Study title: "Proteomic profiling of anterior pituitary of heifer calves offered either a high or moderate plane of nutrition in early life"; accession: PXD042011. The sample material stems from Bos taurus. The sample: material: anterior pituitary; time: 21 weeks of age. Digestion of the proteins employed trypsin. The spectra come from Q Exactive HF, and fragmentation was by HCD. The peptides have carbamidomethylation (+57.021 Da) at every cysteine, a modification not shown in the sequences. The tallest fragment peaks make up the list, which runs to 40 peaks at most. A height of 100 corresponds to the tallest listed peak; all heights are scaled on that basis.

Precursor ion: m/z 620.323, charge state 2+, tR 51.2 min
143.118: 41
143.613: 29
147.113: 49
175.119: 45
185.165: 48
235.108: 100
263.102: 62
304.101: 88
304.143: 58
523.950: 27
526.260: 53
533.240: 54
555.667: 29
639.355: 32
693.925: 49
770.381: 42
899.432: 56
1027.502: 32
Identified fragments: 175.119: y1 +R, 526.260: y4 +STY, 639.355: y5 +L, 770.381: y6 +M, 899.432: y7 +E, 1027.502: y8 +Q, 185.165: a2
Top candidate: VLQEMLSTYR, probability 99%
Modified residues: none
Matched intensity: 35%
Backbone bonds with an ion: 6 of 9
Precursor neutral mass: 1238.631 Da
Order not shown by the fragments: V1-L2, S7-Y9